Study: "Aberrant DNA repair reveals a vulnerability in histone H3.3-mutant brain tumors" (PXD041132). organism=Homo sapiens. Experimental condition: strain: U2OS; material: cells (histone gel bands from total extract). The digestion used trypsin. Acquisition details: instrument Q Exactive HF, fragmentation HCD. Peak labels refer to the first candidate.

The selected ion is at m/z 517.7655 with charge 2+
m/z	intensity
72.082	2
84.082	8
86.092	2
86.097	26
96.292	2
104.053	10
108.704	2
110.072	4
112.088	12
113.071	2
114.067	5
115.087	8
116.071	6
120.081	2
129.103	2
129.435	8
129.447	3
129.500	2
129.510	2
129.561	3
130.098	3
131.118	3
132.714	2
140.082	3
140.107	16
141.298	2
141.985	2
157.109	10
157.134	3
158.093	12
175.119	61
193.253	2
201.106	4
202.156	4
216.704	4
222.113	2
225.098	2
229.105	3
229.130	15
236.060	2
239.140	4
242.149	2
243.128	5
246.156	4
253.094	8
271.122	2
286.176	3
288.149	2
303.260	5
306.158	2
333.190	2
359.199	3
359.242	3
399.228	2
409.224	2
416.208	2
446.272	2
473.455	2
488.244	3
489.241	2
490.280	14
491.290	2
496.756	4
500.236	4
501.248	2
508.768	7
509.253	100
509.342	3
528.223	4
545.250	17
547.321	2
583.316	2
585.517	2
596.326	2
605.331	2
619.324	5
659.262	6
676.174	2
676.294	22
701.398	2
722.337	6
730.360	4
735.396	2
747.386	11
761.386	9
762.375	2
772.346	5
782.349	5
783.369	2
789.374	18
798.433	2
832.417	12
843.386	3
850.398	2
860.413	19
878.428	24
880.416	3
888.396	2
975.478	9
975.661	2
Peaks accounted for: 175.119 is y1; 246.156 is y2; 359.242 is y3; 490.280 is y4; 619.324 is y5; 747.386 is y6; 878.428 is y7; 288.149 is b2; 416.208 is b3; 545.250 is b4; 676.294 is b5; 789.374 is b6; 860.413 is b7; 157.109 is y1-H2O; 158.093 is y1-NH3; 229.130 is y2-NH3; 730.360 is y6-NH3; 271.122 is b2-NH3; 528.223 is b4-NH3; 659.262 is b5-NH3; 772.346 is b6-NH3; 843.386 is b7-NH3; 761.386 is a6; 832.417 is a7; 509.253 is precursor-NH3²⁺; 86.097 is Imm-L/I; 104.053 is Imm-M; 112.088 is Imm-R-NH3
Proposed peptides:
1) RMQEMIAR | 0.99
Mods: none
Chemical formula: C41H75N15O12S2
Calculated mass: 1033.5161 Da
Precursor error: +0.3 ppm
Share of listed intensity explained: 64%
Protein match: Septin-2 (SEPTIN2, Q15019)